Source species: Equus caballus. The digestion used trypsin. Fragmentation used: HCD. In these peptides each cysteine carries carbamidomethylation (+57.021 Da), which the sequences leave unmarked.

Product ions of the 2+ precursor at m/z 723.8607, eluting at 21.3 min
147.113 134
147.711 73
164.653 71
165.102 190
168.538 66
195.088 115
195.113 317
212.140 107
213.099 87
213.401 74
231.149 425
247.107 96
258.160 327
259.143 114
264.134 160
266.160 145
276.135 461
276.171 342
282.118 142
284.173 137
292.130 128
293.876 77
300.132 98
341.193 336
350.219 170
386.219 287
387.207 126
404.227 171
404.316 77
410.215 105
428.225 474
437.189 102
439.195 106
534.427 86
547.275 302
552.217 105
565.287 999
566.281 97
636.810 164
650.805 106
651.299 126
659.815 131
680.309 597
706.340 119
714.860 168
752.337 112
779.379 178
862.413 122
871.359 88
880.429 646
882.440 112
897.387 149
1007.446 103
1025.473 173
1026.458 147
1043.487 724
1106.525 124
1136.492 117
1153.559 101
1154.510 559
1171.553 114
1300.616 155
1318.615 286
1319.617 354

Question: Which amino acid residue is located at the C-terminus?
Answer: Lysine [K].

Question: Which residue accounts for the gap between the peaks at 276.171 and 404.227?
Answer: For a gap of 128.056, the match is glutamine (Q), with residue mass 128.059.

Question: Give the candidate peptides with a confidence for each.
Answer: KFQYTVN[Deamidated]HSGHK - 0.99

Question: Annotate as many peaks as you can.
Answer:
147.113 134 y1
147.711 73 ?
164.653 71 ?
165.102 190 ?
168.538 66 ?
195.088 115 int GH
195.113 317 ?
212.140 107 ?
213.099 87 ?
213.401 74 ?
231.149 425 ?
247.107 96 ?
258.160 327 b2-H2O
259.143 114 b2-NH3
264.134 160 int QY-CO
266.160 145 y2-H2O
276.135 461 int FQ
276.171 342 b2
282.118 142 int HSG
284.173 137 y2
292.130 128 int QY
293.876 77 ?
300.132 98 ?
341.193 336 y3
350.219 170 ?
386.219 287 b3-H2O
387.207 126 b3-NH3
404.227 171 b3
404.316 77 ?
410.215 105 y4-H2O
428.225 474 y4
437.189 102 ?
439.195 106 int FQY
534.427 86 ?
547.275 302 y5-H2O
552.217 105 ?
565.287 999 y5
566.281 97 ?
636.810 164 ?
650.805 106 b11++
651.299 126 y11-NH3++
659.815 131 y11++
680.309 597 y6
706.340 119 ?
714.860 168 parent-H2O++
752.337 112 ?
779.379 178 y7
862.413 122 y8-H2O
871.359 88 ?
880.429 646 y8
882.440 112 b7
897.387 149 ?
1007.446 103 ?
1025.473 173 y9-H2O
1026.458 147 y9-NH3
1043.487 724 y9
1106.525 124 b9
1136.492 117 ?
1153.559 101 ?
1154.510 559 y10-NH3
1171.553 114 y10
1300.616 155 b11
1318.615 286 y11
1319.617 354 y11 M+1

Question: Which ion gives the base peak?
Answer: m/z 565.287 is assigned as y5, that is, the last 5 residues (HSGHK), charge 1+.

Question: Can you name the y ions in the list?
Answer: y1, y2, y3, y4, y5, y6, y7, y8, y9, y10 and y11.